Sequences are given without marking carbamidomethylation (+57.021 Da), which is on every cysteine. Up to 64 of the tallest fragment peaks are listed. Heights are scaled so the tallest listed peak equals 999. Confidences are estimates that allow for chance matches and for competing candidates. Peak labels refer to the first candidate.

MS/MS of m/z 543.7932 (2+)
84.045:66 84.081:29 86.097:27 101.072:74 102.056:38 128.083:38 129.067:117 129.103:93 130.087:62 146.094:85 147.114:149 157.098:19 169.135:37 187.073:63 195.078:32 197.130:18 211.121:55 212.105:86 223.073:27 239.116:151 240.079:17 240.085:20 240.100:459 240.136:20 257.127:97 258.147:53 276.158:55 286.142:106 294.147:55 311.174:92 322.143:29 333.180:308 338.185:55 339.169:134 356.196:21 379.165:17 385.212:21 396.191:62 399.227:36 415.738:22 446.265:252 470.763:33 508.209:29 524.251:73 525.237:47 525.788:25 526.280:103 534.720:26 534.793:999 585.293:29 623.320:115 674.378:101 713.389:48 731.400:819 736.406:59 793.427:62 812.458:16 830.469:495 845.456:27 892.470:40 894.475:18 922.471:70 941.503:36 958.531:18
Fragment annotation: [(534.793, "precursor-H2O²⁺"), (731.400, "y7"), (830.469, "y8"), (240.100, "b2-NH3"), (333.180, "y3"), (446.265, "y4"), (239.116, "b2-H2O"), (147.114, "y1"), (339.169, "b3-NH3"), (623.320, "b6-H2O"), (286.142, "int(VGE)"), (674.378, "y6"), (257.127, "b2"), (129.103, "y1-H2O"), (101.072, "a1"), (524.251, "b5-H2O"), (922.471, "b9-H2O"), (84.045, "Imm-E-H2O"), (187.073, "int(GE)"), (793.427, "b8-H2O"), (130.087, "y1-NH3"), (396.191, "b4-NH3"), (736.406, "b7-H2O"), (276.158, "y2"), (338.185, "b3-H2O"), (258.147, "y2-H2O"), (713.389, "y7-H2O"), (525.237, "b5-NH3"), (102.056, "Imm-E"), (399.227, "int(GEVL)"), (941.503, "y9-NH3"), (470.763, "y9-H2O²⁺"), (84.081, "Imm-K-NH3"), (86.097, "Imm-L/I"), (415.738, "y8²⁺"), (385.212, "int(VGEV)"), (356.196, "b3"), (157.098, "int(VG)"), (958.531, "y9"), (812.458, "y8-H2O")]
Putative IDs:
1. QQVGEVLGEK | almost certain, 99%
Modifications: none; Molecular formula: C46H79N13O17; Calculated mass: 1085.5717 Da; Cleavages seen: 8 of 9; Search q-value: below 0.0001

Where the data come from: The material is from Prevotella intermedia ATCC 25611 = DSM 20706. Sample conditions: strain: ATCC 25611. Enzyme: trypsin. Instrument used: Orbitrap Fusion Lumos.